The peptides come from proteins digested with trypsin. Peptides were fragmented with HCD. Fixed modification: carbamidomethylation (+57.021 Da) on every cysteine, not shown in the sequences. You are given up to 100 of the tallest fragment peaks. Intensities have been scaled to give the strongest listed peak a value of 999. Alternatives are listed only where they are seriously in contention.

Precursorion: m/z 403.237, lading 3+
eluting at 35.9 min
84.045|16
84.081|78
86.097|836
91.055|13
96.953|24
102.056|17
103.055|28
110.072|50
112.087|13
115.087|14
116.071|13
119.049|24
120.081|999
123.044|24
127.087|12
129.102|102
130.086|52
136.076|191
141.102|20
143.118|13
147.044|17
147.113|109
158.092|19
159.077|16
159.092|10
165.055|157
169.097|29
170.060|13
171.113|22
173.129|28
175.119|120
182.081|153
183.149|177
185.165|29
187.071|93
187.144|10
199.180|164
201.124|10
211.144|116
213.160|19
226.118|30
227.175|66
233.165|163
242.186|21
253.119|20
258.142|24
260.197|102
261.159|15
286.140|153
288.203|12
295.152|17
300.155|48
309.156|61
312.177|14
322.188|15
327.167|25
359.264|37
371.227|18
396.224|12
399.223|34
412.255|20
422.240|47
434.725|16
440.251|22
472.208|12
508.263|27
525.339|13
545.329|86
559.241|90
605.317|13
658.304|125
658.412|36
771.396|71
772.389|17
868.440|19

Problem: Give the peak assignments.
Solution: Imm-L/I (86.097) | Imm-H (110.072) | Imm-R-NH3 (112.087) | y1-NH3 (158.092) | y1 (175.119) | a2 (199.180) | b2 (227.175) | y2-NH3 (295.152) | y2 (312.177) | y7²⁺ (434.725) | y3 (472.208) | y4 (559.241) | y5 (658.304) | y6 (771.396) | y7 (868.440)

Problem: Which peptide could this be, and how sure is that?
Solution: LLLPLVSCHR - 99%

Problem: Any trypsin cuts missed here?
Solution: No missed sites.

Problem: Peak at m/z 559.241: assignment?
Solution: The peak at m/z 559.241 belongs to y4, i.e. the last 4 residues (SCHR), charge 1+.